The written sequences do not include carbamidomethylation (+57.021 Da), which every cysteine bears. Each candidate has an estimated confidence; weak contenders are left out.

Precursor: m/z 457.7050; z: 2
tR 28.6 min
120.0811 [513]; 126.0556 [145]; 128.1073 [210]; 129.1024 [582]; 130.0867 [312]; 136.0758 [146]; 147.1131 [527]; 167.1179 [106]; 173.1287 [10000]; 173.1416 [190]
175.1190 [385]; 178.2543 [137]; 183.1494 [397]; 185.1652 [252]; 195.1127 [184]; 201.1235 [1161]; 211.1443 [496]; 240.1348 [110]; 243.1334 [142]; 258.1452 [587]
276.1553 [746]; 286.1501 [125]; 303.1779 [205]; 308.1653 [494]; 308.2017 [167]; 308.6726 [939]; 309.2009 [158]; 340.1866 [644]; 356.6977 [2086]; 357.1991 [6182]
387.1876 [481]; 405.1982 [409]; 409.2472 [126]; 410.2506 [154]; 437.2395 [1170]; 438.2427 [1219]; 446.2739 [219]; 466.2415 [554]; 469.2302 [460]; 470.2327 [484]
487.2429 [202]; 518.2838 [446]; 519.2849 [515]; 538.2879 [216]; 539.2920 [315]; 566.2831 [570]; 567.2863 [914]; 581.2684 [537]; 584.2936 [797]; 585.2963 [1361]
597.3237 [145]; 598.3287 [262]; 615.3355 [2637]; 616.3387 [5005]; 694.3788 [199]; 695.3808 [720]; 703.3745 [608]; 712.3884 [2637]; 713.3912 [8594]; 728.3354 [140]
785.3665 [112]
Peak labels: 175.12 [y1]; 303.18 [y2]; 466.24 [y3]; 581.27 [y4]; 728.34 [y5]; 286.15 [y2-NH3]; 120.08 [F immonium]; 136.08 [Y immonium]
Ranked matches:
  EGFDYQR (highly likely)
Mods: none | Precursor error: +2.7 ppm | Share of listed intensity explained: 4% | Bonds covered: 5 of 6 | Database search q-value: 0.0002 | Protein: Amino acid/polyamine/organocation transporter, APC superfamily (Moth_0156, Q2RM45) | Protein positions: 444-450 | Order taken from the database: E1-G2
Probably co-isolated: SLPPLEEK, 2+, precursor 456.76. Ions: 147.11 [y1]; 201.12 [b2]; 276.16 [y2]; 405.20 [y3]; 518.28 [y4]; 615.34 [y5]; 712.39 [y6]

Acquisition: Sampled organism(s): Moorella thermoacetica ATCC 39073. Experimental condition: strain: ATCC 39073. Proteolysis: trypsin. Fragmentation: HCD; instrument: Orbitrap Fusion Lumos.